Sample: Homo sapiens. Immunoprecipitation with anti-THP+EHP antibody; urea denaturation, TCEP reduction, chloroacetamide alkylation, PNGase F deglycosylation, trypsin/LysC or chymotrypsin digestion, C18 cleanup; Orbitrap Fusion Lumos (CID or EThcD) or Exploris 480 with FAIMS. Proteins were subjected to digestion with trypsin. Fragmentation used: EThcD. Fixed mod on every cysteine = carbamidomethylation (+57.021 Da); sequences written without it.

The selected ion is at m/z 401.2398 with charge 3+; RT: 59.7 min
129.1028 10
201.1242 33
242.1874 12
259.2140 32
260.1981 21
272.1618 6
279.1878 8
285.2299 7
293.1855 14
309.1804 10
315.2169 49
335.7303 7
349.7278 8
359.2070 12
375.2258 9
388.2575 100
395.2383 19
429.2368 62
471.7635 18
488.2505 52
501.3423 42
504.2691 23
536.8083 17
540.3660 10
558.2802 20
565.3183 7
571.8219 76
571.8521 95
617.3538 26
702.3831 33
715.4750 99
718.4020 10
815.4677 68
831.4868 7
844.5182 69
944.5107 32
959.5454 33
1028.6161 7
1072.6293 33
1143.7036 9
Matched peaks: [(260.1981, "y2"), (375.2258, "y3"), (504.2691, "y4"), (617.3538, "y5"), (309.1804, "y5^2"), (718.4020, "y6"), (831.4868, "y7"), (359.2070, "z3"), (488.2505, "z4"), (702.3831, "z6"), (815.4677, "z7"), (944.5107, "z8"), (242.1874, "b2"), (293.1855, "b5^2"), (349.7278, "b6^2"), (471.7635, "b8^2"), (259.2140, "c2"), (388.2575, "c3"), (501.3423, "c4"), (715.4750, "c6"), (844.5182, "c7"), (959.5454, "c8"), (1072.6293, "c9"), (129.1028, "y1-H2O"), (395.2383, "prec-H2O^3")]
ID: LKELTLEDLK (99%)
PTMs: none | Precursor error: +0.8 ppm | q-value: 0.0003 | Observed mass: 1200.698 Da